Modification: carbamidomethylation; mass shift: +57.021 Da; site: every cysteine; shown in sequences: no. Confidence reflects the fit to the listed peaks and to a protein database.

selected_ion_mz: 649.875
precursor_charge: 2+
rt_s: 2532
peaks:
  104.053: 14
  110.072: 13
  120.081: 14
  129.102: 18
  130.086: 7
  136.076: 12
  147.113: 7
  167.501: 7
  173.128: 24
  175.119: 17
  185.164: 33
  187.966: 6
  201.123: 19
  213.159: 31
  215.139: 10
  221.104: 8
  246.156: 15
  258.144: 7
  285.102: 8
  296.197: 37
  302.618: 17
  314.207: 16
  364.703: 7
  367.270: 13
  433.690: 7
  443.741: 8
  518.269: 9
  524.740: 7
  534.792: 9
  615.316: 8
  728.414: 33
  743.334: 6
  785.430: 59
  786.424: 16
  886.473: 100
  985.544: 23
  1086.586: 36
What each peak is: 173.128 = internal TV-CO, 175.119 = y1, 185.164 = a2, 201.123 = internal TV, 213.159 = b2, 215.139 = internal LT, 246.156 = y2, 258.144 = internal VTG, 296.197 = b3-H2O, 314.207 = b3, 364.703 = y7++, 443.741 = y9++, 518.269 = y5, 534.792 = y11-H2O++, 785.430 = y8, 886.473 = y9, 985.544 = y10, 1086.586 = y11
Candidates, best first: {"VLTVTGPLNGTAR": "very high"}
Modifications: none
Chemical formula: C56H99N17O18
Calculated mass: 1297.7354 Da
Explained intensity: 68%
Cleavages seen: 8 of 12
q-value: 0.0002
Protein: K Homology domain-containing protein (ASPBRDRAFT_124510, A0A1L9UMA1)
Location: 89-101

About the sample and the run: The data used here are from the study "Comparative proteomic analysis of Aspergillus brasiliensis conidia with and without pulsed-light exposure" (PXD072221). The sample was obtained from Aspergillus brasiliensis CBS 101740. Digestion of the proteins employed trypsin. Instrument for these spectra: Q Exactive HF.